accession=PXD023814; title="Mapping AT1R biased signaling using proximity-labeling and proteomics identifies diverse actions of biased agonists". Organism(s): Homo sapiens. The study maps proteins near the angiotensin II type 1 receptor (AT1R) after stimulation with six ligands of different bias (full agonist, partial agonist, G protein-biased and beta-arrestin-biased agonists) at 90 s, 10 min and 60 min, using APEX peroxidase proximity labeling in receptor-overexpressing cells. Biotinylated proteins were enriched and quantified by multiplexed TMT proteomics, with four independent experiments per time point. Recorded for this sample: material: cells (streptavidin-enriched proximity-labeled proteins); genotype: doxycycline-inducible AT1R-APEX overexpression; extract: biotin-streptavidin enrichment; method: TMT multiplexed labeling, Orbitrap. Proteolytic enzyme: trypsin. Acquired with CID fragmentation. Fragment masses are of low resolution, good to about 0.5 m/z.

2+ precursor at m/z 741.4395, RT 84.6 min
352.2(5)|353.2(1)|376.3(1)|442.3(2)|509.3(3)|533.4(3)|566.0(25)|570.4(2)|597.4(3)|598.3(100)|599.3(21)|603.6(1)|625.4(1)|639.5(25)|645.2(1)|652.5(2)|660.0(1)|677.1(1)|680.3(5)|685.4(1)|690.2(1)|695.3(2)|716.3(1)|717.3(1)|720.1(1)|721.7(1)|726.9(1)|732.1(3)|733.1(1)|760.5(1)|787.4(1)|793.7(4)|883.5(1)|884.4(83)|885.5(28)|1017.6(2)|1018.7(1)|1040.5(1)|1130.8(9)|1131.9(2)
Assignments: 352.2 = y2; 353.2 = y2 M+1; 598.3 = b4; 599.3 = b4 M+1; 884.4 = y7; 885.5 = y7 M+1; 1017.6 = b8; 1018.7 = b8 M+1; 1130.8 = b9; 1131.9 = b9 M+1
Best match: (tmt)-VLGVPPPQIFW
Conf.: 99%
Elemental formula: C72[13C]4H113N14[15N]O15
Calculated mass: 1480.8645 Da
Precursor error: -0.0 ppm
Share of listed intensity explained: 72%
From protein: Palladin (PALLD, Q8WX93)
Observed mass: 1480.864 Da
Termini: one end was not made by the enzyme
Order not fixed by the main ion series: V1-V4, P5-Q8, F10-W11